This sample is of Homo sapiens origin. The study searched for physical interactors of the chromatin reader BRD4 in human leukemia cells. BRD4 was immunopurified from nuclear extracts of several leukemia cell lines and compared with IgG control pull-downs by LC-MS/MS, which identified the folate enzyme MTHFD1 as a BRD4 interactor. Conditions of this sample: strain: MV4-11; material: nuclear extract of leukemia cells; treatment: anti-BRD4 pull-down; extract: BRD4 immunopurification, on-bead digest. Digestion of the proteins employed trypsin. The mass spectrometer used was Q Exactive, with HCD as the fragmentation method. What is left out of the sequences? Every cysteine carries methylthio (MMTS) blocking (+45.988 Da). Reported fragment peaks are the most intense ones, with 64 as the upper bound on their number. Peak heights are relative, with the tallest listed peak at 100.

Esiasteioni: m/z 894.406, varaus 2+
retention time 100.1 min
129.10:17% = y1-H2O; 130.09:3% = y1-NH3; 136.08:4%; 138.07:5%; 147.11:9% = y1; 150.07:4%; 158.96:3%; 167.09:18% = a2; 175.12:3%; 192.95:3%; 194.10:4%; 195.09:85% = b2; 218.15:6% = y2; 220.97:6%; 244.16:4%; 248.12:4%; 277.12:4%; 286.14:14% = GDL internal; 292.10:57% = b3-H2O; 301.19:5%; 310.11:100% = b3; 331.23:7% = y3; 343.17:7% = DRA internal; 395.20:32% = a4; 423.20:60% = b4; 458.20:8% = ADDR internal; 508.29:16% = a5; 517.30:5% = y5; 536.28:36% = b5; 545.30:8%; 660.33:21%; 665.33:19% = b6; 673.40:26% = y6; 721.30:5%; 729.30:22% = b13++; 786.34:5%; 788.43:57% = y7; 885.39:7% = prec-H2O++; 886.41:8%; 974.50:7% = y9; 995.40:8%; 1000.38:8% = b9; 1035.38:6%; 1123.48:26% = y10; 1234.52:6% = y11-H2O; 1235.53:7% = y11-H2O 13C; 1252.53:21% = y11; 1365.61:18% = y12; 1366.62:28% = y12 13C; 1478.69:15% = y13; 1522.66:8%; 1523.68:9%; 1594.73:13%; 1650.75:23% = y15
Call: HGDLLECADDRADLAK
How sure: 99%
Modified residues: only the fixed ones
Calculated mass: 1786.7978 Da
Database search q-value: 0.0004
Peptide ends: one end was not made by the enzyme
Order not shown by the fragments: A8-D9, A12-D13